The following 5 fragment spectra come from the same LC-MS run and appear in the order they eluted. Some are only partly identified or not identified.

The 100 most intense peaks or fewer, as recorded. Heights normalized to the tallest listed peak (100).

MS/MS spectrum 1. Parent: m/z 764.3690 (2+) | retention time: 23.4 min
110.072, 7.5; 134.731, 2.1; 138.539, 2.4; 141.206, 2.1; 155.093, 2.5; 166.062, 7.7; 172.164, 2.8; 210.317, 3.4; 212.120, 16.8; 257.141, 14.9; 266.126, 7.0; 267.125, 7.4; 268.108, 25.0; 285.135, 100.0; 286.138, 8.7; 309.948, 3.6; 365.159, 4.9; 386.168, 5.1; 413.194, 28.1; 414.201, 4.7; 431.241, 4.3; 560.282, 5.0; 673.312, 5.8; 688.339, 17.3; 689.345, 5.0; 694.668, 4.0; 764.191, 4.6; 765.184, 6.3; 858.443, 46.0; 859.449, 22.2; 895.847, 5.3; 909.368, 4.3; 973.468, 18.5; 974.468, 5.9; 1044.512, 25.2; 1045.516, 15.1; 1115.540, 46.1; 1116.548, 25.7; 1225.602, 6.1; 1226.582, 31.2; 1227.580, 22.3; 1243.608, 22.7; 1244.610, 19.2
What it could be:
1) FHQAADGIQEQQR: 0.99
Mods: none
Matched intensity: 83%
Assigned peaks: y3 (431.241), y4 (560.282), y5 (688.339), y7 (858.443), y8 (973.468), y9 (1044.512), y10 (1115.540), y11 (1243.608), b2 (285.135), b3 (413.194), y11-H2O (1225.602), y11-NH3 (1226.582), b2-H2O (267.125), a2 (257.141), int HQ (266.126), int DGI (286.138), int QEQ (386.168), int DGIQ (414.201), imm. H (110.072), y5 13C (689.345), y7 13C (859.449), y8 13C (974.468), y9 13C (1045.516), y10 13C (1116.548), y11-NH3 13C (1227.580), y11 13C (1244.610)

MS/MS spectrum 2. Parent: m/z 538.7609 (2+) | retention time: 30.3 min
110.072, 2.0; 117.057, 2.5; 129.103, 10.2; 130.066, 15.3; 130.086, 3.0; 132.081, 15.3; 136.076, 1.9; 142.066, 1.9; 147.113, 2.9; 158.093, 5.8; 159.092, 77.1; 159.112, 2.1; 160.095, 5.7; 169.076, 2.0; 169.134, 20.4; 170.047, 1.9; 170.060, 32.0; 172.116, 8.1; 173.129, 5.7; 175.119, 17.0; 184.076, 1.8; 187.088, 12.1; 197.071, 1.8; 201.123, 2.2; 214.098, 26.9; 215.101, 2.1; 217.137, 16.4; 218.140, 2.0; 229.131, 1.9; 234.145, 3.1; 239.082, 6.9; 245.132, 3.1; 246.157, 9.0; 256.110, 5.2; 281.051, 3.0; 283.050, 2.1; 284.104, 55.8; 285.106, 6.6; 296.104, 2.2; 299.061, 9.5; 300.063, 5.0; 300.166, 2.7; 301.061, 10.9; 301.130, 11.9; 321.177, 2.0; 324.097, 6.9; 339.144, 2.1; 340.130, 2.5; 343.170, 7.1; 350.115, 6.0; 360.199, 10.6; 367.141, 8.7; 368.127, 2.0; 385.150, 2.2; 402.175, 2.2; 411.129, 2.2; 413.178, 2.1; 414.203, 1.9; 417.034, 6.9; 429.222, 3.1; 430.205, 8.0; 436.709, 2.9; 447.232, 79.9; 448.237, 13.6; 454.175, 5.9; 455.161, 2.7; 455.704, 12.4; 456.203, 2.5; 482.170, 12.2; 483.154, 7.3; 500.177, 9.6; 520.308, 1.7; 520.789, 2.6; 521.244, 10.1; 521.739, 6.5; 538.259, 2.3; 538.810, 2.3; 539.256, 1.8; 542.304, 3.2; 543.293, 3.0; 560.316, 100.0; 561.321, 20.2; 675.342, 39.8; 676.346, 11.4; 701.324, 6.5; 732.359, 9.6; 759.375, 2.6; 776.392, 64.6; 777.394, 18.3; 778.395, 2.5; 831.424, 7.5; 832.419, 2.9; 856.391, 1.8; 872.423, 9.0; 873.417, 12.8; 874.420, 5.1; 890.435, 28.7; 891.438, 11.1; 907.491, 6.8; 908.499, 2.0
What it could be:
1) WNTDISNAR: 0.99
Mods: none
Matched intensity: 61%
Assigned peaks: y1 (175.119), y2 (246.157), y3 (360.199), y4 (447.232), y5 (560.316), y6 (675.342), y7 (776.392), y8 (890.435), b2 (301.130), b3 (402.175), y1-NH3 (158.093), y2-NH3 (229.131), y3-NH3 (343.170), y4-H2O (429.222), y4-NH3 (430.205), y5-H2O (542.304), y5-NH3 (543.293), y8-H2O (872.423), b2-NH3 (284.104), b3-NH3 (385.150), b4-NH3 (500.177), int IS-CO (173.129), int IS (201.123), imm. W (159.092), imm. W 13C (160.095), b2-NH3 13C (285.106), y4 13C (448.237), y5 13C (561.321), y6 13C (676.346), y7 13C (777.394), y7 13C2 (778.395), y8 13C (891.438)

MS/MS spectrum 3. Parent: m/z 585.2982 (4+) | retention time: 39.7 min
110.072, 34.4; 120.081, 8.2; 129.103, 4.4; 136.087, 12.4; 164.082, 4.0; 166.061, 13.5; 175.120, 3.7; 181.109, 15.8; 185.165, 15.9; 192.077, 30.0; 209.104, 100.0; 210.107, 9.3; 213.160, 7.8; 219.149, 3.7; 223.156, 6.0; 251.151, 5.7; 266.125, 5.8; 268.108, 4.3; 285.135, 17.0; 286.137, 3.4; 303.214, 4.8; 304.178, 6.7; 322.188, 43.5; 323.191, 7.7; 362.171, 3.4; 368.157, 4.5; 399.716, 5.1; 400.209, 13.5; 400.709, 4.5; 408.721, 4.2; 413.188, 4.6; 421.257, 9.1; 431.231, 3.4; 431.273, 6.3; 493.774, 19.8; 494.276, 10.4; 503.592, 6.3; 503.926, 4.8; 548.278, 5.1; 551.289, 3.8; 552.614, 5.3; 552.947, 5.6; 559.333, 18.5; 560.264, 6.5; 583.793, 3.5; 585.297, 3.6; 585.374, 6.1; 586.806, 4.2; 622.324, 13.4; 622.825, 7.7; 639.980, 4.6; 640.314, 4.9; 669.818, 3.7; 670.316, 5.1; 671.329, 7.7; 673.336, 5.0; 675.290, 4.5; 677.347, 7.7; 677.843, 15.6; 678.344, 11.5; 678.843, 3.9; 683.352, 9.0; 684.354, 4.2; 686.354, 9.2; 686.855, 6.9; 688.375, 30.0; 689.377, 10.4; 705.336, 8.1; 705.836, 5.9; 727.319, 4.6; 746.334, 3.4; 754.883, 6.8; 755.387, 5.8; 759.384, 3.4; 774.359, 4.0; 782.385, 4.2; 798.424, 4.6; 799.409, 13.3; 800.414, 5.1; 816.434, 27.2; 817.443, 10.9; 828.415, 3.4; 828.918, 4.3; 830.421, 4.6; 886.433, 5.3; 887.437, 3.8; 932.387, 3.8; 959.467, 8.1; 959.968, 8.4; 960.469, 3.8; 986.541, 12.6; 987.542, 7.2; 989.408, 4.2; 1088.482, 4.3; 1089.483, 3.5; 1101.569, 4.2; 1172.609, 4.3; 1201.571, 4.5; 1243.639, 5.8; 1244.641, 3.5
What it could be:
1) AHLVFDFHQAVDGLQ[Deamidated]EVQRQ: 0.60
2) AHLVFDFHQAVDGLQEVQ[Deamidated]RQ: 0.25
3) AHLVFDFHQAVDGLQEVQRQ[Deamidated]: 0.10
The site of the modification is ambiguous.
Assigned peaks (best match): y3 (431.231), y10 (1172.609), y11 (1243.639), y11++ (622.324), y12++ (686.354), y13++ (754.883), y13+++ (503.592), y14++ (828.415), y14+++ (552.614), y16++ (959.467), y16+++ (639.980), b2 (209.104), b3 (322.188), b4 (421.257), b6 (683.352), b7 (830.421), b9++ (548.278), y12-H2O++ (677.347), y12-NH3++ (677.843), b3-H2O (304.178), a2 (181.109), parent++++ (585.297), int LV-CO (185.165), int LV (213.160), int HL-CO (223.156), int HL (251.151), int HQ (266.125), int FH (285.135), int VFD (362.171), imm. H (110.072), imm. F (120.081), b2 13C (210.107), int FH 13C (286.137), b3 13C (323.191), y13+++ 13C (503.926), y14+++ 13C (552.947), y11++ 13C (622.825), y16+++ 13C (640.314), y12-NH3++ 13C (678.344), y12-NH3++ 13C2 (678.843), b6 13C (684.354), y12++ 13C (686.855), y13++ 13C (755.387), y14++ 13C (828.918), y16++ 13C (959.968), y16++ 13C2 (960.469), y11 13C (1244.641)

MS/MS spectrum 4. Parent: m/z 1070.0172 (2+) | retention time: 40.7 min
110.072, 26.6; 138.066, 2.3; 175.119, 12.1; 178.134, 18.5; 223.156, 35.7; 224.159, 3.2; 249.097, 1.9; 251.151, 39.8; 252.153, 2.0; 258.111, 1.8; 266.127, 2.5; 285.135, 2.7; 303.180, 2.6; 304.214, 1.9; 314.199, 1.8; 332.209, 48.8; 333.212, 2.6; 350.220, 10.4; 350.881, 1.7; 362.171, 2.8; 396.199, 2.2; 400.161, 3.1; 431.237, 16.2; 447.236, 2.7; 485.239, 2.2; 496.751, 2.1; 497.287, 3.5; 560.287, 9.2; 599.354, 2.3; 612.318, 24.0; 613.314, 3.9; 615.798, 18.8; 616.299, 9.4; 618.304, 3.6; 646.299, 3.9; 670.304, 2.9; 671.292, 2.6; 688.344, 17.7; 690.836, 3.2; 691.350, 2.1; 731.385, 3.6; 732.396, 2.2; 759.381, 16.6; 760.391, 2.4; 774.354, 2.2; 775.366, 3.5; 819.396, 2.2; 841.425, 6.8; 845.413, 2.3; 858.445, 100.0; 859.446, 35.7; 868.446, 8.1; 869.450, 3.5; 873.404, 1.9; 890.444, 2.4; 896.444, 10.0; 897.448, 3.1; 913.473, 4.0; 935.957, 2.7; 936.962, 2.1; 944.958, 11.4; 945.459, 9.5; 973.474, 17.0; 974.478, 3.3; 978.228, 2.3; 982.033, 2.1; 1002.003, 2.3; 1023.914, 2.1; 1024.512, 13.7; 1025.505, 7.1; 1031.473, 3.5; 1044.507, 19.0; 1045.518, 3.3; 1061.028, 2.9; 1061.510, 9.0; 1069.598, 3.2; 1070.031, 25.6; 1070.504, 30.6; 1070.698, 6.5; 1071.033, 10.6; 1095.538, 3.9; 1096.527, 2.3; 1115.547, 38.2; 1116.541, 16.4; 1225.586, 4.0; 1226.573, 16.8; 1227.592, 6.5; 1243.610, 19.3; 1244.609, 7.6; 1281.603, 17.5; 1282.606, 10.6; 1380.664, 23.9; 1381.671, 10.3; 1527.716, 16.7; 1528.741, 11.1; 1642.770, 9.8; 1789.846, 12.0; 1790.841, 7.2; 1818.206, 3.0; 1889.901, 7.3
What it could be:
1) HIVFDFHQAADGIQEQQR: 0.90
Mods: none
Matched intensity: 79%
Assigned peaks: y1 (175.119), y2 (303.180), y3 (431.237), y4 (560.287), y5 (688.344), y7 (858.445), y8 (973.474), y9 (1044.507), y10 (1115.547), y11 (1243.610), y12 (1380.664), y12++ (690.836), y13 (1527.716), y14 (1642.770), y15 (1789.846), y16++ (944.958), b2 (251.151), b3 (350.220), b4 (497.287), b5 (612.318), b6 (759.381), b7 (896.444), b8 (1024.512), b9 (1095.538), b11 (1281.603), y7-NH3 (841.425), y11-H2O (1225.586), y11-NH3 (1226.573), y16-H2O++ (935.957), b3-H2O (332.209), a2 (223.156), a6 (731.385), a7 (868.446), parent-H2O++ (1061.028), parent-NH3++ (1061.510), parent++ (1070.031), int QE (258.111), int HQ (266.127), int FH (285.135), int VFD (362.171), int DFH (400.161), imm. H (110.072), a2 13C (224.159), b2 13C (252.153), b3-H2O 13C (333.212), a6 13C (732.396), b6 13C (760.391), y7 13C (859.446), a7 13C (869.450), b7 13C (897.448), y16++ 13C (945.459), y8 13C (974.478), y9 13C (1045.518), y10 13C (1116.541), y11 13C (1244.609), b11 13C (1282.606), y12 13C (1381.671), y15 13C (1790.841)

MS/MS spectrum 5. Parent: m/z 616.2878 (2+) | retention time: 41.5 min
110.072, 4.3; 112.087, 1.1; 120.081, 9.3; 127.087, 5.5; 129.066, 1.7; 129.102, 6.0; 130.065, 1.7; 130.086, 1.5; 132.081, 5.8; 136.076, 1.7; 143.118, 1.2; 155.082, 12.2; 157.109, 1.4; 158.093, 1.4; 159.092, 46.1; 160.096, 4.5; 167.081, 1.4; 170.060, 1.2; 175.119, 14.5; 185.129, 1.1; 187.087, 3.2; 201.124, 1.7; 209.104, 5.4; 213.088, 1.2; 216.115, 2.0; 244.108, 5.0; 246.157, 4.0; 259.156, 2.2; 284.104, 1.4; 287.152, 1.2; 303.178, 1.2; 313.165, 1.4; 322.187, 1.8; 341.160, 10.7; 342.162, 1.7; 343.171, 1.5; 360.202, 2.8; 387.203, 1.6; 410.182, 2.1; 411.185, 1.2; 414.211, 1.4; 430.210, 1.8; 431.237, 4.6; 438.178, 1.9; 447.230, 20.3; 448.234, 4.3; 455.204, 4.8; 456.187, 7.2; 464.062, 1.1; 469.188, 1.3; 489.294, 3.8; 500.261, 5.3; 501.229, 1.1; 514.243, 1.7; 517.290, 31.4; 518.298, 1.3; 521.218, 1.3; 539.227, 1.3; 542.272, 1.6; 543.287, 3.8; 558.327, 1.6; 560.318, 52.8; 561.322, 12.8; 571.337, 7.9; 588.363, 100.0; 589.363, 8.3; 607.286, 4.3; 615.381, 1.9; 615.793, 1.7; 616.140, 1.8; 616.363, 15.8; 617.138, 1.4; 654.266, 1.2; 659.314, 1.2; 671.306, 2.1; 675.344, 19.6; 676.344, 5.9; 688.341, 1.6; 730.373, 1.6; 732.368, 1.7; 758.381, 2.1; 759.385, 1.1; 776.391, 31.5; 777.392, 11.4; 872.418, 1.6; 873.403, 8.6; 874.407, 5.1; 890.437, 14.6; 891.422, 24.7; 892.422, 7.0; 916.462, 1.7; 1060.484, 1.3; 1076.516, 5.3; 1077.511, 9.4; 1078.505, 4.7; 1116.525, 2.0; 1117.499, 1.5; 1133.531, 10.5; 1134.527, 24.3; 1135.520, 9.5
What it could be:
1) PGWN[Deamidated]TDISNAR: 0.98
Mods: deamidation on N4
Matched intensity: 57%
Assigned peaks: y1 (175.119), y2 (246.157), y3 (360.202), y4 (447.230), y5 (560.318), y6 (675.344), y7 (776.391), y8 (891.422), y9 (1077.511), y10 (1134.527), b2 (155.082), b3 (341.160), b4 (456.187), y1-H2O (157.109), y1-NH3 (158.093), y3-NH3 (343.171), y4-NH3 (430.210), y5-NH3 (543.287), y7-H2O (758.381), y8-H2O (873.403), y9-NH3 (1060.484), y10-H2O (1116.525), y10-NH3 (1117.499), b4-H2O (438.178), b5-H2O (539.227), b6-H2O (654.266), a2 (127.087), a3 (313.165), parent-H2O++ (607.286), int IS (201.124), int GW-CO (216.115), int GW (244.108), imm. R-NH3 (112.087), imm. W (159.092), imm. W 13C (160.096), b3 13C (342.162), y4 13C (448.234), y5 13C (561.322), y6 13C (676.344), y7-H2O 13C (759.385), y7 13C (777.392), y8-H2O 13C (874.407), y8 13C (892.422), y9 13C (1078.505), y10 13C (1135.520)

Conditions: Species of origin: Homo sapiens. Frag. method: HCD.